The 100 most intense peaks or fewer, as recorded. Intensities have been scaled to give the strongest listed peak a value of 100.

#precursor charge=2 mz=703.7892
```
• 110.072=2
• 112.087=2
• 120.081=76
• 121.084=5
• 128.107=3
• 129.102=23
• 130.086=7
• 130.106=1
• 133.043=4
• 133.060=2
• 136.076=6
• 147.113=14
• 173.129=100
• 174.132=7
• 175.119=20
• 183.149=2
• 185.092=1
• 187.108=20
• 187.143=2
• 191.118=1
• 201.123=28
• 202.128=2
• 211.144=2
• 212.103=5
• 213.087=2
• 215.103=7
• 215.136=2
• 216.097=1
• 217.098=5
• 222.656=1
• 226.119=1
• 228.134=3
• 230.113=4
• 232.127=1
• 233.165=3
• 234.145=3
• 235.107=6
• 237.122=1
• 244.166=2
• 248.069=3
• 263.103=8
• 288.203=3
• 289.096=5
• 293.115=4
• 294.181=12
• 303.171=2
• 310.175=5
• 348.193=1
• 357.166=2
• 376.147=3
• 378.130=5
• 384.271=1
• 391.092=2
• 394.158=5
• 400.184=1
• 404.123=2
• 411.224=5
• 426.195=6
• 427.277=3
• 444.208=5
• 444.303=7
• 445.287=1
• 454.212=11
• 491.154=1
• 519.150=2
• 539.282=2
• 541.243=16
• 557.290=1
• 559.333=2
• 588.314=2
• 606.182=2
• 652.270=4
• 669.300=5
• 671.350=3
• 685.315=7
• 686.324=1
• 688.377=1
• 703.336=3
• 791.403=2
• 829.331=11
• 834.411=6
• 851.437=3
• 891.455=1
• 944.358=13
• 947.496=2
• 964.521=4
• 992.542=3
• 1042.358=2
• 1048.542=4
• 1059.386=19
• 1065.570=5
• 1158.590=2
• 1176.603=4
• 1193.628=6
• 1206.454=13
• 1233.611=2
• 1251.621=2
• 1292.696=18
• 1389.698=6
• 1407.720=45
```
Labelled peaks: 120.08 immonium F | 121.08 immonium F isotope | 129.10 y1-H2O | 130.09 y1-NH3 | 130.11 y1-H2O isotope | 133.04 immonium C(cam) | 147.11 y1 | 173.13 a2 | 174.13 a2 isotope | 201.12 b2 | 202.13 b2 isotope | 216.10 int(QS) | 235.11 int(FD-CO) | 248.07 int(SC(cam)) | 263.10 int(FD) | 289.10 int(C(cam)Q) | 294.18 y2 | 348.19 b3 | 378.13 int(FDD) | 391.09 int(DDC(cam)) | 404.12 int(DC(cam)Q) | 454.21 y3 | 491.15 int(DC(cam)QS) | 519.15 int(DDC(cam)Q) | 541.24 y4 | 652.27 y5-NH3 | 669.30 y5 | 829.33 y6 | 944.36 y7 | 1042.36 y8-NH3 | 1059.39 y8 | 1206.45 y9
Peptide call: SLFDDC(cam)QSC(cam)FK [99%]
Modified residues: carbamidomethylation on C6 and carbamidomethylation on C9
Calculated mass: 1405.5642 Da
Precursor error: -0.3 ppm
Explained intensity: 58%

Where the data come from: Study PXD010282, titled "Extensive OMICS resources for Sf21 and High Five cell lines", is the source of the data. The study's record names Spodoptera frugiperda and Trichoplusia ni. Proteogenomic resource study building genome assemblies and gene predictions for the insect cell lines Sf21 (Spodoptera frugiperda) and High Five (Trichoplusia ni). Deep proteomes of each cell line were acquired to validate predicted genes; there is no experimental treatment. Sample conditions: strain: Sf21; material: cells; extract: tryptic peptides, high pH reversed-phase prefractionated; method: MaxQuant Andromeda peak list, HCD FTMS. Peptides were generated by digestion with trypsin. Charge deconvolution was applied to those fragments whose charge was readable.